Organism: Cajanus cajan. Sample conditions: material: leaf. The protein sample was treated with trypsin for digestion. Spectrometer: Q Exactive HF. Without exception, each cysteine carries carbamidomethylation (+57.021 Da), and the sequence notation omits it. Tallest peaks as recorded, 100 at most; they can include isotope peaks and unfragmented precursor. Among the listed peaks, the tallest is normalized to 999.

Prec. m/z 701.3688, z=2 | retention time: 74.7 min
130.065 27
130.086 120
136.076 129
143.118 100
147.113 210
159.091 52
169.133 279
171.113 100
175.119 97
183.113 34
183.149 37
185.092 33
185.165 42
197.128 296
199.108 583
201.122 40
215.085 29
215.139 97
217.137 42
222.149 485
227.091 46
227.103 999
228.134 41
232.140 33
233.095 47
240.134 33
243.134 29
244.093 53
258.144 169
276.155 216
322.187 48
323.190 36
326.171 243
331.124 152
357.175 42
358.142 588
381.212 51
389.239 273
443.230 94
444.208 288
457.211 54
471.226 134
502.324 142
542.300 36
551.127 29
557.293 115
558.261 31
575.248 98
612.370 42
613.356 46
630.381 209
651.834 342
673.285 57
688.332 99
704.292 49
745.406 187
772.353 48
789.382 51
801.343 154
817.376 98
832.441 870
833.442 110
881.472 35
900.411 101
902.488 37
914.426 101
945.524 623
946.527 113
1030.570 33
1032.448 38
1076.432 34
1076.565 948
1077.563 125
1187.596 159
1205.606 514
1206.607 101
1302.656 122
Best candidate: VPEMLSDQILEK (confidence 0.99)
Theoretical neutral mass: 1400.7221 Da
Intensity explained: 79%
Bonds covered: 11 of 11
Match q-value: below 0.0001
Protein match: NAD(P)H dehydrogenase (quinone) (KK1_005497, A0A151U0P1)
Order not shown by the fragments: none
Fragment annotation: {"130.086": "y1-NH3", "147.113": "y1", "169.133": "a2", "183.113": "int. LS-H2O", "197.128": "b2", "199.108": "int. PE-CO", "201.122": "int. LS", "215.139": "int. LE-CO", "227.103": "int. PE", "243.134": "int. LE", "244.093": "int. DQ", "258.144": "y2-H2O", "276.155": "y2", "326.171": "b3", "331.124": "int. SDQ", "357.175": "int. DQI", "358.142": "int. PEM", "389.239": "y3", "444.208": "int. LSDQ", "457.211": "b4", "471.226": "int. PEML", "502.324": "y4", "558.261": "int. PEMLS", "612.370": "y5-H2O", "613.356": "y5-NH3", "630.381": "y5", "651.834": "y11(2+)", "673.285": "int. PEMLSD", "745.406": "y6", "772.353": "b7", "832.441": "y7", "833.442": "y7 iso1", "900.411": "b8", "945.524": "y8", "946.527": "y8 iso1", "1076.565": "y9", "1077.563": "y9 iso1", "1187.596": "y10-H2O", "1205.606": "y10", "1206.607": "y10 iso1", "1302.656": "y11"}